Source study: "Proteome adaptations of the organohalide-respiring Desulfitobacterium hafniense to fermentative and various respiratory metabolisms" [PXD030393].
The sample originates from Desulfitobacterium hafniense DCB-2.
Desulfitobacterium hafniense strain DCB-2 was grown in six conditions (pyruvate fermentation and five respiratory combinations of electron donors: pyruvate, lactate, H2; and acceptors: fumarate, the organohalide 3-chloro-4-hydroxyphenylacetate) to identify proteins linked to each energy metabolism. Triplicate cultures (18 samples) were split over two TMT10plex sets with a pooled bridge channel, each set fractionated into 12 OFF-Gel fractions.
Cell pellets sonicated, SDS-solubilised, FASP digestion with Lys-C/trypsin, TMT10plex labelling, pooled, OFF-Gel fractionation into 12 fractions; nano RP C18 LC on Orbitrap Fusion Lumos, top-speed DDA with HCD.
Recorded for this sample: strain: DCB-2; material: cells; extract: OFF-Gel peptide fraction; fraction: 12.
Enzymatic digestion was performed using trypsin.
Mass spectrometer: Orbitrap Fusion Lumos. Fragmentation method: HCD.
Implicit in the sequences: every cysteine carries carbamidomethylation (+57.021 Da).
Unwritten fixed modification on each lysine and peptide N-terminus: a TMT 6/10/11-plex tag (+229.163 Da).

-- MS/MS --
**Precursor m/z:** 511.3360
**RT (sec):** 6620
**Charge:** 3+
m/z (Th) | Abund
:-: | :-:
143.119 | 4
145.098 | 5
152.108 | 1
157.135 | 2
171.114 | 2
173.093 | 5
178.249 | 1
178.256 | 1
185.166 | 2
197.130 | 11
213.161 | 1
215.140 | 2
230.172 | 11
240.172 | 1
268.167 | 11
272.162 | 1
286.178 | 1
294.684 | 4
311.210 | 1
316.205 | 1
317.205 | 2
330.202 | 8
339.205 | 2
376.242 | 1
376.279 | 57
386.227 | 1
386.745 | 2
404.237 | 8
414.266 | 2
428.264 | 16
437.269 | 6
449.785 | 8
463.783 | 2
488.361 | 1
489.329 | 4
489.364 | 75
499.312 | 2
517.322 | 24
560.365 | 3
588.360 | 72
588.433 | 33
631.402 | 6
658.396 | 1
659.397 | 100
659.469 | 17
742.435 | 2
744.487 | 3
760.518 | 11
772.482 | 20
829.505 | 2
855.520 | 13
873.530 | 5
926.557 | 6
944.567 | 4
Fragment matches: 376.279: y1 +K, 489.364: y2 +L, 588.433: y3 +V, 659.469: y4 +A, 760.518: y5 +T, 317.205: b1 +S, 404.237: b2 +S, 517.322: b3 +I, 588.360: b4 +A, 659.397: b5 +A, 772.482: b6 +L, 873.530: b7 +T, 944.567: b8 +A, 386.227: b2-18, 499.312: b3-18, 855.520: b7-18, 926.557: b8-18, 376.242: a2, 489.329: a3, 560.365: a4, 631.402: a5, 744.487: a6, 143.119: int. AV-28, 145.098: int. TA-28, 171.114: int. AV, 173.093: int. TA, 185.166: int. VL-28, 197.130: int. LT-18, 213.161: int. VL, 215.140: int. LT, 268.167: int. ALT-18, 272.162: int. SIA, 286.178: int. ALT, 230.172: tag ion
Peptide: SSIAALTAVLK - 99%
Chemical formula: C64[13C]8H128N14[15N]2O19 | Precursor mass error: +7.2 ppm | Cleavages seen: 10 of 10 | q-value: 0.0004 | Protein match: L-seryl-tRNA(Sec) selenium transferase (selA, B8FUK2) | Location: 340-350 | Organism: Desulfitobacterium hafniense | Neutral mass: 1530.986 Da